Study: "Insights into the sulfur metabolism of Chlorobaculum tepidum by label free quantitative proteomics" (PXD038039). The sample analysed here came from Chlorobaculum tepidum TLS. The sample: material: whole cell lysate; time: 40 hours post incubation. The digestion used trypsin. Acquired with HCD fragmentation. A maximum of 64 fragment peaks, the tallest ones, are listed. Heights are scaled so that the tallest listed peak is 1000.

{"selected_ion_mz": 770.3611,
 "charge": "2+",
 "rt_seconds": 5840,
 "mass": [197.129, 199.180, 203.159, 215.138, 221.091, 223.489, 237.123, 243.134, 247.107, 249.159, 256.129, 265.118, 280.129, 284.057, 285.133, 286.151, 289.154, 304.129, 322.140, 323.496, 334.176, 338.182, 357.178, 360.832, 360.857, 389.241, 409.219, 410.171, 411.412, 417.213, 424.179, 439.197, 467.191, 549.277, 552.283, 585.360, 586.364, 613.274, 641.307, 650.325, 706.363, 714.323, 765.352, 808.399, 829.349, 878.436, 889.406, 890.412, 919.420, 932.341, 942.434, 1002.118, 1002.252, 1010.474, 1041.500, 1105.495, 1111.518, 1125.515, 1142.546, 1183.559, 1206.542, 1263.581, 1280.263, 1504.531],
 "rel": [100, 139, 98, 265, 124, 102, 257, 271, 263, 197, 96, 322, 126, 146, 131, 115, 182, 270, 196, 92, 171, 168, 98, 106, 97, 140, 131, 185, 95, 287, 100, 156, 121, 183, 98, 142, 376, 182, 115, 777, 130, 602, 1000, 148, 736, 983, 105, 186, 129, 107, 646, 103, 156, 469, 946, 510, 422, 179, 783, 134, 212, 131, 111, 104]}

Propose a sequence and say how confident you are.
1. LGYTYIDTGAM(+15.99)YR | 99%

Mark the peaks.
765.35 -> y7-CH4SO; 878.44 -> y8-CH4SO; 1041.50 -> y9-CH4SO; 1142.55 -> y10-CH4SO; 650.33 -> y6-CH4SO; 829.35 -> y7; 942.43 -> y8; 714.32 -> y6; 1105.50 -> y9; 417.21 -> b4-H2O; 304.13 -> GYT-H2O internal; 1206.54 -> y10; 322.14 -> GYT internal; 549.28 -> y5-CH4SO; 613.27 -> y5; 334.18 -> b3; 338.18 -> y2

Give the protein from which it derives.
Cytidylate kinase (cmk, Q8KFN6), residues 33 to 45.

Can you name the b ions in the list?
b3.

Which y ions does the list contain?
y2, y5, y6, y7, y8, y9 and y10.

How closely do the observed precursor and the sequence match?
The calculated m/z comes out at 770.3610, for an error of +0.1 ppm.